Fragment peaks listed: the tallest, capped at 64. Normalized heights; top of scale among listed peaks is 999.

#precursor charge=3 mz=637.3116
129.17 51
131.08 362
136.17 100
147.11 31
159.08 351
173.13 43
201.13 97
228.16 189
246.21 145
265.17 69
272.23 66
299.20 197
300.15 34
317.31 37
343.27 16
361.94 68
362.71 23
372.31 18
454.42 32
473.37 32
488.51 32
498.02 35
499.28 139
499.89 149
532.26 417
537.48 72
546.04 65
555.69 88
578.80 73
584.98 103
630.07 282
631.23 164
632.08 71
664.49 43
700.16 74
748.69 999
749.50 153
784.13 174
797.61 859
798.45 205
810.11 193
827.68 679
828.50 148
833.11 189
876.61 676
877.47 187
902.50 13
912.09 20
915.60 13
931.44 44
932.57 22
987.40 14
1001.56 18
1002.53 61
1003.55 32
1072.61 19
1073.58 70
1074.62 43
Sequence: SASAPAS(ph)PREMISLKER - 0.45 or SASAPASPREMIS(ph)LKER - 0.25
These differ only in where the modification sits.
Measured neutral mass: 1908.913 Da
Assigned peaks (best match): 876.61 [y7], 630.07 [y10^2+], 499.89 [y12^3+], 797.61 [y13^2+], 532.26 [y13^3+], 833.11 [y14^2+], 555.69 [y14^3+], 584.98 [y15^3+], 159.08 [b2], 246.21 [b3], 317.31 [b4], 664.49 [y11-H3PO4^2+], 700.16 [y12-H3PO4^2+], 784.13 [y14-H3PO4^2+], 827.68 [y15-H3PO4^2+], 228.16 [b3-H2O], 299.20 [b4-H2O], 131.08 [a2], 748.69 [y13-H3PO4^2+ or y12^2+], 877.47 [y7 isotope]

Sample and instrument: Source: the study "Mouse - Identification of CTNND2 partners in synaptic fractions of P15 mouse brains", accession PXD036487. The sample was taken from Mus musculus. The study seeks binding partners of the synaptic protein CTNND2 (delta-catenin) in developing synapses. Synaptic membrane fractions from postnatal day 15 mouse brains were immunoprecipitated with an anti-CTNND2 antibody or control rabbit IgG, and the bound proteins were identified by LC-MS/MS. Brain subcellular fractionation gave CHAPS-solubilised synaptic membranes; co-IP used anti-CTNND2 or IgG cross-linked to protein G magnetic beads; on-bead trypsin/LysC digestion; C18 StageTip desalting; LC-MS/MS on an Orbitrap Fusion. The sample: strain: Swiss; material: brain synaptic membrane fraction; time: postnatal day 15. The sample was digested using trypsin. For these measurements the instrument was Orbitrap Fusion and fragmentation was done by HCD. Low-resolution MS/MS; allow 0.5 m/z on fragment masses.